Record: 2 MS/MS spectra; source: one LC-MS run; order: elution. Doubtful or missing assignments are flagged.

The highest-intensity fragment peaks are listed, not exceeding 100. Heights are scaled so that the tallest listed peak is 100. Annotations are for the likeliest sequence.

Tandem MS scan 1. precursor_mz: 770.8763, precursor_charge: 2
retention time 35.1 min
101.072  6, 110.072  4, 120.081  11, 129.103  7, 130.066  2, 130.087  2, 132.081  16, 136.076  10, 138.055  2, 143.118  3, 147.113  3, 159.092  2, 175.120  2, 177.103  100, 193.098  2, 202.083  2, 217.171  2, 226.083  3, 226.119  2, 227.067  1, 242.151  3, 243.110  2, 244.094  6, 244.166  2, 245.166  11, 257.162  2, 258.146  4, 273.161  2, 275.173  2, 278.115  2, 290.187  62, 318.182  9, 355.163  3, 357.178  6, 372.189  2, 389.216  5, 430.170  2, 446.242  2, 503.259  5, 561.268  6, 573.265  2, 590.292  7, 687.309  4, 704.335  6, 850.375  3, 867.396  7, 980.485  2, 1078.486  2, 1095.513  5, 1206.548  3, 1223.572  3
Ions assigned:
147.113  y1
275.173  y2
389.216  y3
503.259  y4
590.292  y5
704.335  y6
867.396  y7
980.485  y8
1095.513  y9
1223.572  y10
318.182  b2
446.242  b3
561.268  b4
129.103  y1-H2O
130.087  y1-NH3
257.162  y2-H2O
258.146  y2-NH3
372.189  y3-NH3
573.265  y5-NH3
687.309  y6-NH3
850.375  y7-NH3
1078.486  y9-NH3
1206.548  y10-NH3
177.103  a1
290.187  a2
202.083  internal-NS
242.151  internal-LQ
243.110  internal-NQ
244.094  internal-QD
278.115  internal-YN
357.178  internal-LQD
430.170  internal-NSNN
101.072  imm(Q)
120.081  imm(F)
136.076  imm(Y)
Proposed sequence: (+57.02)-FLQDIYNSNNQK, 75%
Observed mass: 1539.738 Da

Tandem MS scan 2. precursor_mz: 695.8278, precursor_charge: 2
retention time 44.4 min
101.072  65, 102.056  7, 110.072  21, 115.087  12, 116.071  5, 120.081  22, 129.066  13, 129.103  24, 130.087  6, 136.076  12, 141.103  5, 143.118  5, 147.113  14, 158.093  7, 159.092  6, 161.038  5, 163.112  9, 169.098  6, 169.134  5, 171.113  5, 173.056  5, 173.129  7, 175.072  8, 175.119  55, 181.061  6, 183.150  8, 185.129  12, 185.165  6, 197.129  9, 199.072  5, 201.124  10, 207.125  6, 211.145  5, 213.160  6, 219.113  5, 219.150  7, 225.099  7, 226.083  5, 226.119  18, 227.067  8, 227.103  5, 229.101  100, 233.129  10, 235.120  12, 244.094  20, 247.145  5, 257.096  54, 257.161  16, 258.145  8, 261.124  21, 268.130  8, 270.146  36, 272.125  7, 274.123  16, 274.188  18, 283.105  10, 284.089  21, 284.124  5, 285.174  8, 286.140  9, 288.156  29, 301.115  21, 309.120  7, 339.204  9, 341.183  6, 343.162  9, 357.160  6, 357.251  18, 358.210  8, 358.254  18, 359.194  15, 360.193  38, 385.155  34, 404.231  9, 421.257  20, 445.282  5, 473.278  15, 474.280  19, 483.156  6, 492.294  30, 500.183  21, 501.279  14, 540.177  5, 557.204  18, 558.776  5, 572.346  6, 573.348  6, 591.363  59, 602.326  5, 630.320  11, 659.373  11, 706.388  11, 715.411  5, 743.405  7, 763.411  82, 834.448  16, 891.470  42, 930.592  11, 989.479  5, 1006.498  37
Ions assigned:
175.119  y1
274.188  y2
421.257  y3
492.294  y4
591.363  y5
706.388  y6
763.411  y7
834.448  y8
891.470  y9
1006.498  y10
274.123  b2
385.155  b3
500.183  b4
557.204  b5
158.093  y1-NH3
257.161  y2-NH3
404.231  y3-NH3
474.280  y4-H2O
989.479  y10-NH3
483.156  b4-NH3
540.177  b5-NH3
357.160  a3
244.094  internal-DGA
272.125  internal-GDV
284.089  internal-Q(-17.03)DG
286.140  internal-DVA
301.115  internal-DGAG
343.162  internal-AGDV
120.081  imm(F)
Proposed sequence: C(+57.02)LQ(-17.03)DGAGDVAFVR, 75%
Observed mass: 1389.641 Da

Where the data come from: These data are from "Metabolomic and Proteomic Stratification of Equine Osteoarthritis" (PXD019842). The biological material was derived from Equus caballus. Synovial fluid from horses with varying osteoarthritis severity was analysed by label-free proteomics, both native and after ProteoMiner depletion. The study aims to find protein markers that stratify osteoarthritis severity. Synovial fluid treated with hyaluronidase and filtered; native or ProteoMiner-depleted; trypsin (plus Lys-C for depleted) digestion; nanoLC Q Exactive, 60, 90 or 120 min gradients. The sample: material: synovial fluid; extract: native (no depletion). The digestion used trypsin. The experiment used Q Exactive as its mass spectrometer.